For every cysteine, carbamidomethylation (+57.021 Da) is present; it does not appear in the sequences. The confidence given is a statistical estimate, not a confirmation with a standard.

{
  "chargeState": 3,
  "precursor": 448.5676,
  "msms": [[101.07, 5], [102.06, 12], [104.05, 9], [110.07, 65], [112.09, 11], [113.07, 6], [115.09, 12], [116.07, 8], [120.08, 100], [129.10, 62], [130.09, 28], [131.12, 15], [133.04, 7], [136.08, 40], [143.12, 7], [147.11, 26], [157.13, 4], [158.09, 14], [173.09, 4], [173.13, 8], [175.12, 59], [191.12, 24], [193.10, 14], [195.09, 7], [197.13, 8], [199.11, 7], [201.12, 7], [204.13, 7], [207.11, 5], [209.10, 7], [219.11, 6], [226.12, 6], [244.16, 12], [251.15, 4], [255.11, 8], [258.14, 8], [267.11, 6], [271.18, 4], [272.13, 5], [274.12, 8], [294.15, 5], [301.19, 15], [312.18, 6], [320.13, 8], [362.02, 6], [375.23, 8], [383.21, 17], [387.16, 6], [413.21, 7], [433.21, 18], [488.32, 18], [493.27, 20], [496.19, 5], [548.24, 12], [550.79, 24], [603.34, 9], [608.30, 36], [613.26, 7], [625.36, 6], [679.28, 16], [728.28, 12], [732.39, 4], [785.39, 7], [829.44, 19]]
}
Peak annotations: 175.12 [y1 +R] | 375.23 [y3 +SL] | 488.32 [y4 +L] | 603.34 [y5 +D] | 732.39 [y6 +E] | 829.44 [y7 +P] | 493.27 [y8++ +R] | 550.79 [y9++ +D] | 608.30 [y10++ +D] | 158.09 [y1-NH3] | 271.18 [y2-NH3] | 226.12 [b2-H2O] | 387.16 [internal-DDR] | 102.06 [imm E] | 112.09 [imm R-NH3]
Proposed sequence: KDDRPEDLSLR, probability 99%
Mods: none | Elemental formula: C55H94N18O21 | Error: -2.3 ppm | Share of listed intensity explained: 27% | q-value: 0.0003 | From protein: Afamin (Afm, P36953) | Neutral mass: 1342.681 Da | Residues whose order the peaks leave open: S9-L10

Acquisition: Taxon: Rattus norvegicus. Recorded for this sample: method: nanoLC-MS/MS, data-dependent acquisition, label-free. Enzymatic digestion was performed using trypsin.